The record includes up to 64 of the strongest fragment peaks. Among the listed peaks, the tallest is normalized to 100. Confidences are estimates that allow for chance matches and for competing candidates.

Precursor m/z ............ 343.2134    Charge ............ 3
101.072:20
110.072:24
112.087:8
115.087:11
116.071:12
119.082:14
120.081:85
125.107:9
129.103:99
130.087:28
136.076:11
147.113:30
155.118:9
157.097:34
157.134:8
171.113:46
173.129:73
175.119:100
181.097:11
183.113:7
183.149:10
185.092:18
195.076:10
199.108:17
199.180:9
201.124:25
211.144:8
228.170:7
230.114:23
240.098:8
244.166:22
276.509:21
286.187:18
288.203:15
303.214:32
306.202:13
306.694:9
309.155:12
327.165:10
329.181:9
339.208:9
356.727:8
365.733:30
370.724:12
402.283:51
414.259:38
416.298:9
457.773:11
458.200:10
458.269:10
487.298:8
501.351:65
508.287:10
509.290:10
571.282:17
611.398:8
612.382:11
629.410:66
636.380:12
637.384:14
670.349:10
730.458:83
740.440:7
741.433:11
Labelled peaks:
| m/z | ion |
|---|---|
| 101.07 | imm. Q |
| 112.09 | imm. R-NH3 |
| 157.10 | int(SP-CO) |
| 171.11 | int(PT-CO) |
| 173.13 | a2 |
| 175.12 | y1 |
| 181.10 | int(PT-H2O) |
| 183.11 | b2-H2O |
| 185.09 | int(SP) |
| 199.11 | int(PT) |
| 201.12 | b2 |
| 228.17 | int(VK) |
| 230.11 | int(TQ) |
| 276.51 | y7^3+ |
| 286.19 | y2-NH3 |
| 303.21 | y2 |
| 306.69 | y5-NH3^2+ |
| 309.16 | int(PTQ-H2O) |
| 327.17 | int(PTQ) |
| 329.18 | int(TQV) |
| 356.73 | y6-H2O^2+ |
| 365.73 | y6^2+ |
| 402.28 | y3 |
| 414.26 | y7^2+ |
| 457.77 | y8^2+ |
| 501.35 | y4 |
| 612.38 | y5-NH3 |
| 629.41 | y5 |
| 730.46 | y6 |
Peptide call: ISPTQVVKR
Est. probability: 0.99
Other contenders: nothing close
Modifications: none | Formula: C45H82N14O13 | Cleavages seen: 8 of 8 | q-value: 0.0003 | Order not fixed by the main ion series: none

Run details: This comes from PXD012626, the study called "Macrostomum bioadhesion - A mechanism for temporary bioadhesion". Taxon: Macrostomum lignano. Experimental condition: strain: DV1. The protease used was trypsin. The spectra come from Q Exactive, and fragmentation was by HCD.